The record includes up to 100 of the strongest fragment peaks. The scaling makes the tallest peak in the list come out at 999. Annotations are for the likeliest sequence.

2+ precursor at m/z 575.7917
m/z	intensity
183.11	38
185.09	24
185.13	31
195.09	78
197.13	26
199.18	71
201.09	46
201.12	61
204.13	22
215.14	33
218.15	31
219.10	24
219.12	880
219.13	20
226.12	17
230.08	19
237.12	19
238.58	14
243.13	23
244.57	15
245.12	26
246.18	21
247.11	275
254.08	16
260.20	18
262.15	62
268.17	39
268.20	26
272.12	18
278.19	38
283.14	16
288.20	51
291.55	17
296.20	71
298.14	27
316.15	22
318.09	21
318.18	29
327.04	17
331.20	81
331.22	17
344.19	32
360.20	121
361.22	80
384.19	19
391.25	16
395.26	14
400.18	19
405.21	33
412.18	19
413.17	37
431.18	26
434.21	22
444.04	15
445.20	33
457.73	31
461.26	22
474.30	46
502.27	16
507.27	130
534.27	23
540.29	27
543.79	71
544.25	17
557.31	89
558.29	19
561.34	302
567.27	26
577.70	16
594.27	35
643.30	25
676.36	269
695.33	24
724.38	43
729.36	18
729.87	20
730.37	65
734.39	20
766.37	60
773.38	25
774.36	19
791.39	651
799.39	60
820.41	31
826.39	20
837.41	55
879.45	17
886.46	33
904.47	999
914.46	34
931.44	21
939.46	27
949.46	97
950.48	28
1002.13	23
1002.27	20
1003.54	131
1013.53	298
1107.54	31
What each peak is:
262.15 → y2
361.22 → y3
474.30 → y4
561.34 → y5
676.36 → y6
791.39 → y7
904.47 → y8
1003.54 → y9
502.27 → y9^2+
247.11 → b2
360.20 → b3
245.12 → y2-17
344.19 → y3-17
773.38 → y7-18
774.36 → y7-17
886.46 → y8-18
183.11 → b2-64
296.20 → b3-64
219.12 → a2
543.79 → parent-64^2+
567.27 → parent-17^2+
201.12 → internal-SL
298.14 → internal-DSL-18
316.15 → internal-DSL
318.09 → internal-DDS
431.18 → internal-LDDS
Peptide candidates:
  M[+15.9949]VLDDSLVSR, confident, 99%
Molecular formula: C47H83N13O18S
Theoretical neutral mass: 1149.5700 Da
Precursor error: -1.0 ppm
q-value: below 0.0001
Organism: Chlorobaculum tepidum
Order taken from the database: S9-R10

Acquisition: Biological source: Chlorobaculum tepidum TLS. Recorded for this sample: material: whole cell lysate; time: 40 hours post incubation. Cleaved with trypsin. Fragmentation by HCD.